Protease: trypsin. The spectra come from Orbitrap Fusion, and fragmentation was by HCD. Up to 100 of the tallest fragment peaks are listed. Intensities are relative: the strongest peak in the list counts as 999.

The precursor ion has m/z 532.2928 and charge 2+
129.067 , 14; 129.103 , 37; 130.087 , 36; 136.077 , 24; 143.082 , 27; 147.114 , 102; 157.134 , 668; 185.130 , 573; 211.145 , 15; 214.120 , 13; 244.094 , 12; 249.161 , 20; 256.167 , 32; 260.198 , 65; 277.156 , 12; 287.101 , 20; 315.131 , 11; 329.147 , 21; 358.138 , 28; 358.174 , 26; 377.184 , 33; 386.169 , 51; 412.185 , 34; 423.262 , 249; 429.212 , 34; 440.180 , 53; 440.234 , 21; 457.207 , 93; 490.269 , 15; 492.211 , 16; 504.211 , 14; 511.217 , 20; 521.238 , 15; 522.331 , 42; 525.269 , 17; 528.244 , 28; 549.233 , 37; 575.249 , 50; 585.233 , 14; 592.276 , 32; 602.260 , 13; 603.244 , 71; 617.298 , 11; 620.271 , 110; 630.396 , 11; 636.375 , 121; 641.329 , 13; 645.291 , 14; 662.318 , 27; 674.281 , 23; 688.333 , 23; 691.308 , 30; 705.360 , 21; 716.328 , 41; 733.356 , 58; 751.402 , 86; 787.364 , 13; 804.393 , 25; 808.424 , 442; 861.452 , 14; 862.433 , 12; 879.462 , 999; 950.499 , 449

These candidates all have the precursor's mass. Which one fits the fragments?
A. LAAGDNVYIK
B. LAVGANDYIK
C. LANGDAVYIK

Candidate A: LAAGDNVYIK.

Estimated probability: 99%
Ions assigned:
y1 147.114
y2 260.198
y3 423.262
y4 522.331
y5 636.375
y6 751.402
y7 808.424
y8 879.462
y8++ 440.234
y9 950.499
b2 185.130
b3 256.167
b7 641.329
b8 804.393
y1-H2O 129.103
y1-NH3 130.087
y8-H2O 861.452
y8-NH3 862.433
b8-NH3 787.364
a2 157.134
internal AG 129.067
internal AA 143.082
internal NV 214.120
internal AGD 244.094
internal YI-CO 249.161
internal YI 277.156
internal GDN 287.101
internal AAGD 315.131
internal DNV 329.147
internal AGDN 358.138
internal NVY 377.184
internal GDNV 386.169
internal NVYI 490.269
internal DNVY 492.211
immonium Y 136.077